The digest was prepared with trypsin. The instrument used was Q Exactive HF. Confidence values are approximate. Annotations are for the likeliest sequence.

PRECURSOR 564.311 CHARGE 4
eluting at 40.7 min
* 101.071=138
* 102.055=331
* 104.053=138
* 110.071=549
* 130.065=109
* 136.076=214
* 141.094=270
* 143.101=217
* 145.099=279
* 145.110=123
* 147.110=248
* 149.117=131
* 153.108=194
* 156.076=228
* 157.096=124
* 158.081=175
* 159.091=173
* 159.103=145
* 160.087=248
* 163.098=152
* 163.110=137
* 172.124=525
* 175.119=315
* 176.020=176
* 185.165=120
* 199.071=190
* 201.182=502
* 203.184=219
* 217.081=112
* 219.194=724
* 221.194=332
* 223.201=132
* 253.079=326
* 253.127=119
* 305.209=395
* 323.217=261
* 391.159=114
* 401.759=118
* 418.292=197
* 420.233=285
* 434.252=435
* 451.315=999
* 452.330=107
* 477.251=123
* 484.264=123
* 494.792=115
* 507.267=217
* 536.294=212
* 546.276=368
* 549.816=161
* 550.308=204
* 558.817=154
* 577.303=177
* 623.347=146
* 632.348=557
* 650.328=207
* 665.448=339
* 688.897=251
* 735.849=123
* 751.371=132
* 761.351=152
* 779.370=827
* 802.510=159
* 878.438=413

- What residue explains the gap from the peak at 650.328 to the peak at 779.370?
  Here the gap is 129.042, a match for glutamate (E) with its residue mass of 129.043.

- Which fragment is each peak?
  101.071 -> imm(Q) | 102.055 -> imm(E) | 110.071 -> imm(H) | 391.159 -> internal FQD | 401.759 -> y4²⁺ | 434.252 -> b1 | 451.315 -> y1 | 494.792 -> y6²⁺ | 549.816 -> y7-H2O²⁺ | 550.308 -> y7-NH3²⁺ | 558.817 -> y7²⁺ | 623.347 -> y8-H2O²⁺ | 632.348 -> y8²⁺ | 650.328 -> b3 | 665.448 -> y3 | 688.897 -> y9²⁺ | 751.371 -> a4 | 761.351 -> b4-H2O | 779.370 -> b4 | 802.510 -> y4 | 878.438 -> b5

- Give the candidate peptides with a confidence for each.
  (itraq8)-EESEVIFQDAHTLK(itraq8) - 0.99

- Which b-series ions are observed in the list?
  b1, b3, b4 and b5.

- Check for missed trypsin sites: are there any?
  No missed cleavages.

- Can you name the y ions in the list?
  y1, y3, y4, y6, y7, y8 and y9.

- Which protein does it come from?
  Copper homeostasis protein cutC homolog (C7M84_019363, A0A423SEY3), residues 44 to 57.